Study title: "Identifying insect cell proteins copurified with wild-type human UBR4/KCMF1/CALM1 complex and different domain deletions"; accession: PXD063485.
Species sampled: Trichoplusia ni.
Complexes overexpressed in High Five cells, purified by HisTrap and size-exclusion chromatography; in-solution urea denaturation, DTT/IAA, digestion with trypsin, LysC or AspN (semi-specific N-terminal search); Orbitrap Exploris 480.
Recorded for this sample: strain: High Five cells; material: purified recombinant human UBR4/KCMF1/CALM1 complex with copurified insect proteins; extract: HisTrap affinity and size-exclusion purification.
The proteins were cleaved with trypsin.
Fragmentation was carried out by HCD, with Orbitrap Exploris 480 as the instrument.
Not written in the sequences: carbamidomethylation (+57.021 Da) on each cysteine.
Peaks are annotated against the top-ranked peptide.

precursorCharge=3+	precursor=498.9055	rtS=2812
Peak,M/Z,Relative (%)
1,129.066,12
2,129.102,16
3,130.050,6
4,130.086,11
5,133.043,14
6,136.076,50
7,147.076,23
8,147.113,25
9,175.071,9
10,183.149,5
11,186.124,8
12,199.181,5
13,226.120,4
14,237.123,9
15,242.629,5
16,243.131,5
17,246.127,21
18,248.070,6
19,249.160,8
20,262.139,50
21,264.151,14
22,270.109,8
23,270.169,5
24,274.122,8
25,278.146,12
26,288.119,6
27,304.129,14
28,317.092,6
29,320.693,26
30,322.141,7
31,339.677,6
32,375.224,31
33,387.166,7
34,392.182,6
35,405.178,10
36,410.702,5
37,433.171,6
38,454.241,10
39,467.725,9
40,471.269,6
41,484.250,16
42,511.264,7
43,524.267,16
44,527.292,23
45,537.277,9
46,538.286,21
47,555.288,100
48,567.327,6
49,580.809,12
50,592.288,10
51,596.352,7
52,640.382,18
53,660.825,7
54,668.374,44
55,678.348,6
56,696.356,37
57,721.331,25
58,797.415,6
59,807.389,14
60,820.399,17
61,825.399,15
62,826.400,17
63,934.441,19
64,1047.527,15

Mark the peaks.
721.331 [y(5)] | 147.113 [y(1)] | 147.076 [a(2)] | 934.441 [y(7)] | 820.399 [y(6)] | 524.267 [y(8)^2] | 129.102 [y(1)-H2O] | 1047.527 [y(8)] | 133.043 [imm(C(cam))] | 580.809 [y(9)^2] | 130.086 [y(1)-NH3] | 592.288 [y(4)] | 175.071 [b(2)] | 467.725 [y(7)^2] | 660.825 [y(10)^2] | 317.092 [b(3)-H2O] | 410.702 [y(6)^2]

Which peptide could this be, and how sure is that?
1) SSCLLNVEECRK [99%]

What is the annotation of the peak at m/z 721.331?
Ion: y(5). m/z: 721.331. Corresponds to the last 5 residues (EECRK), charge 1+.